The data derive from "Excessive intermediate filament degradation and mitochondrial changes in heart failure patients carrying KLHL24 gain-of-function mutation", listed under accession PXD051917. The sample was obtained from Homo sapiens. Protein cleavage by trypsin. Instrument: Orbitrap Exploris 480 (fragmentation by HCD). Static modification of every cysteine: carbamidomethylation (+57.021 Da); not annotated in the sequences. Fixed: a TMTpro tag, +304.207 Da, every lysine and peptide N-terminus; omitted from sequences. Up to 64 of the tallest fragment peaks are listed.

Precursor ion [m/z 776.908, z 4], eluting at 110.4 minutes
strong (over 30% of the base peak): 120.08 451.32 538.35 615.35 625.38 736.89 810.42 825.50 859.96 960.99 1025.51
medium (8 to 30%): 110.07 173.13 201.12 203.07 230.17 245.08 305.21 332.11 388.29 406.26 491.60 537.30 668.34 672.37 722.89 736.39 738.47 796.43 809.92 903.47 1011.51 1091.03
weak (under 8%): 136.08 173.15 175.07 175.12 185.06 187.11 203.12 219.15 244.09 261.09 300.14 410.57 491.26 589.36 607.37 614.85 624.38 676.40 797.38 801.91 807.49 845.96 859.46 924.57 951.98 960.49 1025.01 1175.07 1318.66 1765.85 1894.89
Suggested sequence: TMMEKNEFVSDEMVSLSSK 0.99
Molecular formula: C115[13C]21H225N25[15N]6O43S3; Monoisotopic mass: 3103.6061 Da; Intensity explained: 80%; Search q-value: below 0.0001; Protein match: Coiled-coil domain-containing protein 141 (CCDC141, Q6ZP82); Species: Homo sapiens; Precursor neutral mass: 3103.603 Da; Order taken from the database: none
Assigned peaks:
m/z 451.32: y1
m/z 538.35: y2
m/z 625.38: y3
m/z 738.47: y4
m/z 825.50: y5
m/z 924.57: y6
m/z 406.26: b1
m/z 537.30: b2
m/z 668.34: b3
m/z 797.38: b4
m/z 615.35: b5++
m/z 672.37: b6++
m/z 736.89: b7++
m/z 810.42: b8++
m/z 859.96: b9++
m/z 903.47: b10++
m/z 960.99: b11++
m/z 1025.51: b12++
m/z 1091.03: b13++
m/z 607.37: y3-H2O
m/z 807.49: y5-H2O
m/z 801.91: b8-NH3++
m/z 951.98: b11-H2O++
m/z 1175.07: b15-H2O++
m/z 1318.66: b18-H2O++
m/z 173.13: internal SL-CO
m/z 175.07: internal SS
m/z 185.06: internal SD-H2O
m/z 187.11: internal VS
m/z 201.12: internal SL
m/z 203.07: internal SD
m/z 244.09: internal NE
m/z 245.08: internal DE
m/z 261.09: internal ME
m/z 332.11: internal SDE
m/z 676.40: internal EKN
m/z 120.08: F immonium
m/z 305.21: intact tag